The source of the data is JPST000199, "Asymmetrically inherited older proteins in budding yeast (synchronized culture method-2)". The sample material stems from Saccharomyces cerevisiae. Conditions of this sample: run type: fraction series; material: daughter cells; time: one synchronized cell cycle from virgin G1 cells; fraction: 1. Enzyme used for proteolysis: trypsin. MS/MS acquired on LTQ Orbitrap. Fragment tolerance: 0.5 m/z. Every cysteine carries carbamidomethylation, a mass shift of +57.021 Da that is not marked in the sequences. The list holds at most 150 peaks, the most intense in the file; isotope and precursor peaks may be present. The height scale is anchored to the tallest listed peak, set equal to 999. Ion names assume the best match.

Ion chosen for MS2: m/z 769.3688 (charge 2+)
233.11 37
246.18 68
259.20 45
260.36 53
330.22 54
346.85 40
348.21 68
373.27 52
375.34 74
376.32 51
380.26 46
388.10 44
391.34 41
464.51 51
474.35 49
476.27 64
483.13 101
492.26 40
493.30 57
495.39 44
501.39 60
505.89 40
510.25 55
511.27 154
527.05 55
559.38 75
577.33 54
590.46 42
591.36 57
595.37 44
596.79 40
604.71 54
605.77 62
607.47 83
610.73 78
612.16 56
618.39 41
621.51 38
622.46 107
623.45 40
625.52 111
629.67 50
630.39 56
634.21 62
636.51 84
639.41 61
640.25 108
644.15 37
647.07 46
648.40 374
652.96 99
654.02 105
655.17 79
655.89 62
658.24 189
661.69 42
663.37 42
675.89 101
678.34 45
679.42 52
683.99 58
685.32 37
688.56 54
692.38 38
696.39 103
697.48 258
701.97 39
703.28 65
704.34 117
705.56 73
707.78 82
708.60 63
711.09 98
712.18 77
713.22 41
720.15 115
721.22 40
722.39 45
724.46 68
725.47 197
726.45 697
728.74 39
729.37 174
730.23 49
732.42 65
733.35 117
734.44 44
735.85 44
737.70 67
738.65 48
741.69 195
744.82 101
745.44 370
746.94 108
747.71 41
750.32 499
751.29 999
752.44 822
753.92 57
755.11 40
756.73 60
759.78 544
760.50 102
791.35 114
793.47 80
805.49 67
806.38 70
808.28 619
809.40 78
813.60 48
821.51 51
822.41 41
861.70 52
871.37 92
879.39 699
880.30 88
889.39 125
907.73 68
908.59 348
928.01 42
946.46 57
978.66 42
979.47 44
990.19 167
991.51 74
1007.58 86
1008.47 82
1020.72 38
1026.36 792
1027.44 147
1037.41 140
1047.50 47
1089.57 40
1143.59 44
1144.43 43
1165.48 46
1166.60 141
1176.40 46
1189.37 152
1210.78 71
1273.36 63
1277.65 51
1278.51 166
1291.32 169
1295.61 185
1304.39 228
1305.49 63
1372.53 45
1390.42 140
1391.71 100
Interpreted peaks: 260.36: y2 | 373.27: y3 | 559.38: y5 | 745.44: y7 | 908.59: y8 | 1037.41: y9 | 1166.60: y10 | 1295.61: y11 | 648.40: y11^2+ | 979.47: b8 | 1165.48: b10 | 1278.51: b11 | 1391.71: b12 | 1277.65: y11-H2O | 760.50: precursor-H2O^2+
Leading candidate: IEEEEYGEDAILK (confidence 90%)
Molecular formula: C67H104N14O27; Calculated mass: 1536.7195 Da; Precursor error: +2.3 ppm; Intensity explained: 13%; Bond coverage: 9 of 12; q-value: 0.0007; Stretches of unproven order: I1-E2, G7-E8, D9-A10